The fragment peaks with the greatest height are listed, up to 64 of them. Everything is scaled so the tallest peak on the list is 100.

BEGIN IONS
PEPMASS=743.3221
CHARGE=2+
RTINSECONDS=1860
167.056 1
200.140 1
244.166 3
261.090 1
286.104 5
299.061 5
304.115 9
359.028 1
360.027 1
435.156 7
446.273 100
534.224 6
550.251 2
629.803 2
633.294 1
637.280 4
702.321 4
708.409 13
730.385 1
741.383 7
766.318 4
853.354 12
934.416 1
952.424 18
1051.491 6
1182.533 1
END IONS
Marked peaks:
ion	m/z
y6	550.251
y7	637.280
y8	766.318
y9	853.354
y10	952.424
y11	1051.491
y12	1182.533
b3	304.115
b4	435.156
b5	534.224
b6	633.294
y10-H2O	934.416
b3-H2O	286.104
b7-H2O	702.321
Leading candidate: SSEMVVSESGSSDGK
Confidence: very high, 99%
Mods: none | Elemental formula: C57H96N16O28S | Monoisotopic mass: 1484.6301 Da | Share of listed intensity explained: 37% | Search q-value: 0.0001 | Source protein: Ankyrin 3 (Ank3, A0ABK0M8U1) | Position in protein: 2747-2761 | Species: Rattus norvegicus | Order not shown by the fragments: S1-E3, G10-K15

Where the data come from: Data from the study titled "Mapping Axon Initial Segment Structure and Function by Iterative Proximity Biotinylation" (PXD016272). This sample is of Rattus norvegicus origin. Experimental condition: strain: Sprague-Dawley; material: primary hippocampal neurons; extract: streptavidin pull-down of biotinylated proteins. Proteins were proteolysed with trypsin. Acquired with HCD fragmentation.